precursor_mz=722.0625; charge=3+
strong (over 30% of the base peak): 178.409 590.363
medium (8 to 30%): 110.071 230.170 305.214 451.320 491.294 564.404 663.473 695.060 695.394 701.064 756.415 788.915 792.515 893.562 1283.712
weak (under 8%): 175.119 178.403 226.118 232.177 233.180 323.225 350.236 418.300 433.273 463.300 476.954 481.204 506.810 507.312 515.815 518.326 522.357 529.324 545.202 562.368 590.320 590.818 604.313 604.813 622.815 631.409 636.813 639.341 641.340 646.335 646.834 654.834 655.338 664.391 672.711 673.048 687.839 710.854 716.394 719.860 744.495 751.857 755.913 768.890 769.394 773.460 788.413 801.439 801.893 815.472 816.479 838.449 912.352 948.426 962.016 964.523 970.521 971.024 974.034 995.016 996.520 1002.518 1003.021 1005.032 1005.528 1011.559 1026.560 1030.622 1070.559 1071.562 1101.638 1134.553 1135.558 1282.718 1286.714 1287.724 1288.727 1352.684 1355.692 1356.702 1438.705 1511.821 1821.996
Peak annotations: y1 = 451.320, y2 = 564.404, y3 = 663.473, y4 = 792.515, y5 = 893.562, y6 = 1030.622, y6(2+) = 515.815, b1 = 491.294, b2 = 590.363, b4 = 815.472, b7 = 1134.553, y6-H2O(2+) = 506.810, b7-CH4SO = 1070.559, a1 = 463.300, a2 = 562.368, precursor-NH3(3+) = 716.394, PQM(+15.99)GD internal = 545.202, imm. H = 110.071, whole tag = 305.214, b4 isotope = 816.479, b7-CH4SO isotope = 1071.562, b7 isotope = 1135.558
Top candidate: (+304.21)-WVPQM(+15.99)GDHTEVLK(+304.21)
Certainty: 0.99
Modified residues: a TMTpro tag on the N-terminus, oxidation on M5 and a TMTpro tag on K13
Formula: C85[13C]14H156N20[15N]4O27S
Theoretical neutral mass: 2163.1644 Da
Backbone bonds with an ion: 9 of 12
From protein: Hydroxymethylglutaryl-CoA lyase, mitochondrial (HMGCL, P35914)
Organism: Homo sapiens
Neutral mass: 2163.166 Da
Residues whose order the peaks leave open: P3-Q4, M5-D7

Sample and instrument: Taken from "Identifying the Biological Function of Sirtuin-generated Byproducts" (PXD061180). This one is from Homo sapiens. Experimental condition: strain: HCT116; material: cell lysate; extract: soluble fraction after 48-58 °C heat gradient; multiplexed treatments: water control, O-acetyl-ADP-ribose, ADP-ribose, nicotinamide, NAD, AMP (1 mM each). The digest was prepared with trypsin. Mass spectrometer: Orbitrap Fusion Lumos. Fragmentation method: HCD.